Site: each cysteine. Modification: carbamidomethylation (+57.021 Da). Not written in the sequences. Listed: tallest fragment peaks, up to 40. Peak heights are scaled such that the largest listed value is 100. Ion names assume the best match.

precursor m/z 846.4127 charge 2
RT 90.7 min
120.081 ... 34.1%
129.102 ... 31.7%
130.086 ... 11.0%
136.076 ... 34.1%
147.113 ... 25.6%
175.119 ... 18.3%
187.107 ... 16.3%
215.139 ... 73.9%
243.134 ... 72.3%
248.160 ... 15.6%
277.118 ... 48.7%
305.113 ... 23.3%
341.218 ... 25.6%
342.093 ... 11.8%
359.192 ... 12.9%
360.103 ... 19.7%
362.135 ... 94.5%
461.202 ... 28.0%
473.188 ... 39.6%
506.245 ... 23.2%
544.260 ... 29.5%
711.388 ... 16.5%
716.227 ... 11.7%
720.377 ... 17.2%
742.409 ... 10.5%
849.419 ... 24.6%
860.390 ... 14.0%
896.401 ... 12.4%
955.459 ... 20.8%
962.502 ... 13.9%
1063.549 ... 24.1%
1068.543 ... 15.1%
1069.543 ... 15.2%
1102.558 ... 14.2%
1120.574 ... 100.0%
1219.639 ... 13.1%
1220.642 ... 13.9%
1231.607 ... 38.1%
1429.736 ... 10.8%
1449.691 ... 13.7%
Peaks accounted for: 147.113 -> y1 +K; 248.160 -> y2 +T; 506.245 -> y4 +EE; 720.377 -> y6 +TL; 849.419 -> y7 +E; 962.502 -> y8 +I; 1063.549 -> y9 +T; 1120.574 -> y10 +G; 1219.639 -> y11 +V; 1449.691 -> y13 +DD; 243.134 -> b2 +LE; 473.188 -> b4 +DD; 129.102 -> y1-H2O; 130.086 -> y1-NH3; 359.192 -> y3-H2O; 1102.558 -> y10-H2O; 215.139 -> a2; 342.093 -> int(EDD-H2O); 360.103 -> int(EDD); 1220.642 -> y11 13C
Peptide call: LEDDVGTIETLEETK, probability 0.99
PTMs: none
Mass error: -2.4 ppm
Matched intensity: 53%
Bond coverage: 10 of 14
Order not shown by the fragments: L1-E2, T10-L11

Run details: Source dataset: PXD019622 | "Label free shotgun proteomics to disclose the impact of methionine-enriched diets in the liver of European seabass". The sample under study is from Dicentrarchus labrax. Sample details: material: liver; time: 85 days of feeding. Peptides were produced with trypsin as the protease. Run on Q Exactive.